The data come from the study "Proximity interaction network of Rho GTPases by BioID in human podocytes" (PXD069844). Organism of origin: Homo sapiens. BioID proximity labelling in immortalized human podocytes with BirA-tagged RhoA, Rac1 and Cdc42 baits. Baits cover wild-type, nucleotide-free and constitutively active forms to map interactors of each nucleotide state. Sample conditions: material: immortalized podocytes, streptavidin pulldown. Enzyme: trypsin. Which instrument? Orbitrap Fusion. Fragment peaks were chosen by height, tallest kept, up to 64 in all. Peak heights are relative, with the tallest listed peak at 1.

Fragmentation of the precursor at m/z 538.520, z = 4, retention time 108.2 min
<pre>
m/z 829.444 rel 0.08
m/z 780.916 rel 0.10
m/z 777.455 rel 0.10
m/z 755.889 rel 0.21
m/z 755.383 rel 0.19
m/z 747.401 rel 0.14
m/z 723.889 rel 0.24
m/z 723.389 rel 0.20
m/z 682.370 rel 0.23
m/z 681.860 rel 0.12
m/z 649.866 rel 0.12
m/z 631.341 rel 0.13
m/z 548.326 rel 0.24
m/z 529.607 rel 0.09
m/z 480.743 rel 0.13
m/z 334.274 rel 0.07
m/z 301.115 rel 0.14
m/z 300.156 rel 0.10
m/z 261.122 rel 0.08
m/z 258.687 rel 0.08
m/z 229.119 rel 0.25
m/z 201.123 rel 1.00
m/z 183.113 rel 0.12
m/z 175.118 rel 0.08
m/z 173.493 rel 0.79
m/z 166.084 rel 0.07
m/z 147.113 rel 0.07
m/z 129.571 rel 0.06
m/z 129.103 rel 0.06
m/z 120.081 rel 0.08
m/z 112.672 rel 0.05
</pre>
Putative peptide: DLANDIM[+15.9949]TLM[+15.9949]SHTKPYIR [highly likely]
Mods: oxidation on M7 and oxidation on M10 | Elemental formula: C92H151N25O30S2 | Theoretical neutral mass: 2150.0500 Da | Share of listed intensity explained: 59% | Cleavages seen: 8 of 17 | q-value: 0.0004 | Organism: Homo sapiens | Observed mass: 2150.051 Da
What each peak is:
175.118	y(1)
548.326	y(4)
777.455	y(6)
631.341	y(10)++
681.860	y(11)++
755.383	y(12)++
229.119	b(2)
300.156	b(3)
649.866	y(11)-CH4SO++
723.389	y(12)-CH4SO++
201.123	a(2)
261.122	int PY
301.115	int AND
723.889	y(12)-CH4SO++ 13C
755.889	y(12)++ 13C